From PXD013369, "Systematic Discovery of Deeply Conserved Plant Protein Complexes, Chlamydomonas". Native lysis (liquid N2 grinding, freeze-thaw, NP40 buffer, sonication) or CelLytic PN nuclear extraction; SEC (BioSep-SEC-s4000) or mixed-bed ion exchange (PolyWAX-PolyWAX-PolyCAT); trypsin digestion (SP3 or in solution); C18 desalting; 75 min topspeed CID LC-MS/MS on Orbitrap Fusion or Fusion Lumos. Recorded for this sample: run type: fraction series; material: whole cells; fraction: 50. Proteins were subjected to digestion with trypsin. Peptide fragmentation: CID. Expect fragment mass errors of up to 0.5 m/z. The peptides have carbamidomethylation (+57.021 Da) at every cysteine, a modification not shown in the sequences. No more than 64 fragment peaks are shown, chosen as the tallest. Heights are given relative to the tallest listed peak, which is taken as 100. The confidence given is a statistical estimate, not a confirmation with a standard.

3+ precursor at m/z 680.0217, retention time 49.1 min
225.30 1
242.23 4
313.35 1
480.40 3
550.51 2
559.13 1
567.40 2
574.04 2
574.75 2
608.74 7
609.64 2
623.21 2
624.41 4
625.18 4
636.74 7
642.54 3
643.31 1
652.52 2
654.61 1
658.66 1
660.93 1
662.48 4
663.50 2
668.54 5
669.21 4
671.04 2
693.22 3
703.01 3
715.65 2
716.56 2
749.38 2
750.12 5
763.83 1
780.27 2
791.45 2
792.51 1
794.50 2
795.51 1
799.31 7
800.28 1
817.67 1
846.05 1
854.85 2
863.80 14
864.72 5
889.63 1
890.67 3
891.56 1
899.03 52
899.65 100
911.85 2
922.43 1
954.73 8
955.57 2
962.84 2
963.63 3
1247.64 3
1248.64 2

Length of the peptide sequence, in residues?
Residue count: 17.

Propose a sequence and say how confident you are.
1. LQAEVLHPLDQWQAAYR [0.99]

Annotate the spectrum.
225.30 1 ?
242.23 4 b2
313.35 1 ?
480.40 3 y4
550.51 2 ?
559.13 1 ?
567.40 2 ?
574.04 2 ?
574.75 2 ?
608.74 7 ?
609.64 2 ?
623.21 2 ?
624.41 4 y10++
625.18 4 ?
636.74 7 ?
642.54 3 y16+++
643.31 1 ?
652.52 2 ?
654.61 1 ?
658.66 1 ?
660.93 1 ?
662.48 4 ?
663.50 2 ?
668.54 5 ?
669.21 4 ?
671.04 2 ?
693.22 3 y11++
703.01 3 ?
715.65 2 ?
716.56 2 ?
749.38 2 y12++
750.12 5 ?
763.83 1 ?
780.27 2 ?
791.45 2 b7
792.51 1 b7 13C
794.50 2 ?
795.51 1 ?
799.31 7 y13++
800.28 1 ?
817.67 1 ?
846.05 1 ?
854.85 2 ?
863.80 14 y14++
864.72 5 ?
889.63 1 ?
890.67 3 ?
891.56 1 ?
899.03 52 y15++
899.65 100 ?
911.85 2 ?
922.43 1 ?
954.73 8 ?
955.57 2 ?
962.84 2 ?
963.63 3 ?
1247.64 3 y10
1248.64 2 y10 13C

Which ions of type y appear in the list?
y4, y10, y11, y12, y13, y14, y15 and y16.

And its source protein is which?
BAR domain-containing protein (CHLRE_09g392500v5, A8IZS7), residues 116 to 132.

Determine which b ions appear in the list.
b2 and b7.